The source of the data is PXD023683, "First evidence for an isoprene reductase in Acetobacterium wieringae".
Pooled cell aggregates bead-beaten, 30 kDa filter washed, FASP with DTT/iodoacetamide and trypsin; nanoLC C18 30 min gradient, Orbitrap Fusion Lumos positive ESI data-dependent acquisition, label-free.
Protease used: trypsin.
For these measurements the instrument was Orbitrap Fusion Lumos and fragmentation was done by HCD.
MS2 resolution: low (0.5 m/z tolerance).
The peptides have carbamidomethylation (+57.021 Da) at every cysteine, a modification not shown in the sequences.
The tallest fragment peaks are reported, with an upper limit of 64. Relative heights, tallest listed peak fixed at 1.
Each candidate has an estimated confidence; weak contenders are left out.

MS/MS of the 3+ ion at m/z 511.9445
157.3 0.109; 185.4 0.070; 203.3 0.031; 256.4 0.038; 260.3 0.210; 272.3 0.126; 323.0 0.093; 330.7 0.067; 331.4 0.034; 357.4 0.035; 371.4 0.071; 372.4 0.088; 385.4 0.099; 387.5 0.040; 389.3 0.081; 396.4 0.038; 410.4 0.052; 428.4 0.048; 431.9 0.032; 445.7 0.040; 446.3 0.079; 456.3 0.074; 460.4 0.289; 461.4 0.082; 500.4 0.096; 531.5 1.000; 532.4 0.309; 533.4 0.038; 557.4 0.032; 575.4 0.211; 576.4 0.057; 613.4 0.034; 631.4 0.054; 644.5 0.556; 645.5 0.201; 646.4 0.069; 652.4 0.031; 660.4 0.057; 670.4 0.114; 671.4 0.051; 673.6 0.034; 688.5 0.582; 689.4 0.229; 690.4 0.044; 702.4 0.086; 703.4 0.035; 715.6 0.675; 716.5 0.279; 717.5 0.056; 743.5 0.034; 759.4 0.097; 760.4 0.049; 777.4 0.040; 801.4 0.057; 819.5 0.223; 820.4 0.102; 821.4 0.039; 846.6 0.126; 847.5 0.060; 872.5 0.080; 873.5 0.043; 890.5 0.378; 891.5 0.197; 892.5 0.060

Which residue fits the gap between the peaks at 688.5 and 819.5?
The spacing comes out at 131.0. That corresponds to methionine (M), residue mass 131.0.

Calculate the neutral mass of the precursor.
By the relation M = (m/z − 1.00728) × 3, M is 1532.812 Da.

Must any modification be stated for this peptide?
Nope.

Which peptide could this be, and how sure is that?
STKEELMAIAAELK, high, 99%

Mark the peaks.
260.3 is y2; 323.0 is y6²⁺; 371.4 is y3-H2O; 372.4 is y3-NH3; 389.3 is y3; 410.4 is b7²⁺; 428.4 is b4-H2O; 446.3 is b4; 460.4 is y4; 461.4 is y4 isotope; 531.5 is y5; 532.4 is y5 isotope; 557.4 is b5-H2O; 575.4 is b5; 576.4 is b5 isotope; 644.5 is y6; 645.5 is y6 isotope; 660.4 is a6; 670.4 is b6-H2O; 671.4 is b6-H2O isotope; 673.6 is y12²⁺; 688.5 is b6; 689.4 is b6 isotope; 715.6 is y7; 716.5 is y7 isotope; 819.5 is b7; 820.4 is b7 isotope; 846.6 is y8; 847.5 is y8 isotope; 872.5 is b8-H2O; 890.5 is b8; 891.5 is b8 isotope

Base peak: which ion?
The peak at m/z 531.5 is assigned to y5, which represents the last 5 residues (AAELK), charge 1+.

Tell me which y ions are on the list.
y2, y3, y4, y5, y6, y7, y8 and y12.

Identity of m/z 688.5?
At m/z 688.5 the ion is b6, which denotes the first 6 residues (STKEEL), charge 1+.